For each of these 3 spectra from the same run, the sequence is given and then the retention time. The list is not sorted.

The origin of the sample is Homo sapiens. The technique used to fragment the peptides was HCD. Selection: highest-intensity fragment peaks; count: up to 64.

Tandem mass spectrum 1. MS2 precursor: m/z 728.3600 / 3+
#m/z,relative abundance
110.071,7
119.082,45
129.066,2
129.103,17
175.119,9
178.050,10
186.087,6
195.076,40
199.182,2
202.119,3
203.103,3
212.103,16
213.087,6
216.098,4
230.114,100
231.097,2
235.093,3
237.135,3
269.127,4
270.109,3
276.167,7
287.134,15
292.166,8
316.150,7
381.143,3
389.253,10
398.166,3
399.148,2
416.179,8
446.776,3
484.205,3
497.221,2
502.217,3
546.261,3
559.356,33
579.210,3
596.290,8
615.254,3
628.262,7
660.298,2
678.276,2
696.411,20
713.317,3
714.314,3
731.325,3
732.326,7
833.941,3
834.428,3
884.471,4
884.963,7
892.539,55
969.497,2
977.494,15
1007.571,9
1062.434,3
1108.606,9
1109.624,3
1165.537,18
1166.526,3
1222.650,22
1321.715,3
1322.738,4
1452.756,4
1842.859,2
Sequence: TQGQ[Deamidated]TDVMVNTDPVHGLLTR (prob. 99%)
Annotated peaks: 175.119 -> y1+ | 276.167 -> y2+ | 389.253 -> y3+ | 559.356 -> y5+ | 696.411 -> y6+ | 892.539 -> y8+ | 446.776 -> y8++ | 1007.571 -> y9+ | 1108.606 -> y10+ | 1222.650 -> y11+ | 1321.715 -> y12+ | 1452.756 -> y13+ | 833.941 -> y15++ | 884.471 -> y16++ | 977.494 -> y18++ | 230.114 -> b2+ | 287.134 -> b3+ | 416.179 -> b4+ | 731.325 -> b7+ | 212.103 -> b2-H2O+ | 213.087 -> b2-NH3+ | 269.127 -> b3-H2O+ | 270.109 -> b3-NH3+ | 398.166 -> b4-H2O+ | 399.148 -> b4-NH3+ | 713.317 -> b7-H2O+ | 202.119 -> a2+ | 186.087 -> int(QG) | 203.103 -> int(Q[Deamidated]T-CO) | 216.098 -> int(NT) | 231.097 -> int(Q[Deamidated]T) | 237.135 -> int(VH) | 316.150 -> int(TDV) | 110.071 -> immonium H
Eluted at 42.3 min

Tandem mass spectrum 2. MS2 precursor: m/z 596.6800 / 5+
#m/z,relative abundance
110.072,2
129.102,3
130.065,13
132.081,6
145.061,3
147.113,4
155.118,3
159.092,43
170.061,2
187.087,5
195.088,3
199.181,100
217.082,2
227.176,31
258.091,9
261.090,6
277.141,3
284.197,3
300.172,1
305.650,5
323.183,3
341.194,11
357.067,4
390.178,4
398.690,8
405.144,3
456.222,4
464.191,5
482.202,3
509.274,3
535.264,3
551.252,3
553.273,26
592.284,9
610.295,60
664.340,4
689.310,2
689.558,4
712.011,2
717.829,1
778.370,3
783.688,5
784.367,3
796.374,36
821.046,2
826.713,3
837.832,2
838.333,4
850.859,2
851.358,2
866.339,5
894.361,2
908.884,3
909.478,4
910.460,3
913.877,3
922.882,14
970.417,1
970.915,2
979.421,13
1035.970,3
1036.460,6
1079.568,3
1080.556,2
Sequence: LLGSMESESWGHRGEEN[Deamidated]GLLWGPDGHK (prob. 99%)
Annotated peaks: 147.113 -> y1+ | 341.194 -> y3+ | 456.222 -> y4+ | 553.273 -> y5+ | 277.141 -> y5++ | 610.295 -> y6+ | 305.650 -> y6++ | 796.374 -> y7+ | 398.690 -> y7++ | 1079.568 -> y10+ | 783.688 -> y21+++ | 826.713 -> y22+++ | 227.176 -> b2+ | 284.197 -> b3+ | 979.421 -> b18++ | 1035.970 -> b19++ | 129.102 -> y1-H2O+ | 323.183 -> y3-H2O+ | 535.264 -> y5-H2O+ | 592.284 -> y6-H2O+ | 778.370 -> y7-H2O+ | 390.178 -> y7-NH3++ | 970.417 -> b18-H2O++ | 970.915 -> b18-NH3++ | 199.181 -> a2+ | 145.061 -> int(GS) | 195.088 -> int(GH) | 217.082 -> int(ES) | 261.090 -> int(ME) | 300.172 -> int(LW) | 405.144 -> int(GSME) | 110.072 -> immonium H | 159.092 -> immonium W
Eluted at 42.8 min

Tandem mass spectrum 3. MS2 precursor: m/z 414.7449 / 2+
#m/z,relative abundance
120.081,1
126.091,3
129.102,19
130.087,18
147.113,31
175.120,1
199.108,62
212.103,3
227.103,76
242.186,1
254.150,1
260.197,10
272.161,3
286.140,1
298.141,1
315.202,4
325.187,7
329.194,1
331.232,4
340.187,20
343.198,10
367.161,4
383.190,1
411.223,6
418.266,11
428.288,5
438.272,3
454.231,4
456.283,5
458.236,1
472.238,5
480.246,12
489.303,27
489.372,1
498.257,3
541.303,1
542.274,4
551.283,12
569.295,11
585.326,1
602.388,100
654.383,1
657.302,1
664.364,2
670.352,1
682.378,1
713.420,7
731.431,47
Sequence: PELASAIK (prob. 99%)
Annotated peaks: 147.113 -> y1+ | 260.197 -> y2+ | 331.232 -> y3+ | 418.266 -> y4+ | 489.303 -> y5+ | 602.388 -> y6+ | 731.431 -> y7+ | 227.103 -> b2+ | 340.187 -> b3+ | 411.223 -> b4+ | 498.257 -> b5+ | 569.295 -> b6+ | 682.378 -> b7+ | 129.102 -> y1-H2O+ | 130.087 -> y1-NH3+ | 242.186 -> y2-H2O+ | 713.420 -> y7-H2O+ | 480.246 -> b5-H2O+ | 551.283 -> b6-H2O+ | 664.364 -> b7-H2O+ | 199.108 -> a2+ | 541.303 -> a6+ | 654.383 -> a7+ | 254.150 -> int(LAS-H2O) | 272.161 -> int(LAS) | 343.198 -> int(LASA)
Eluted at 27.6 min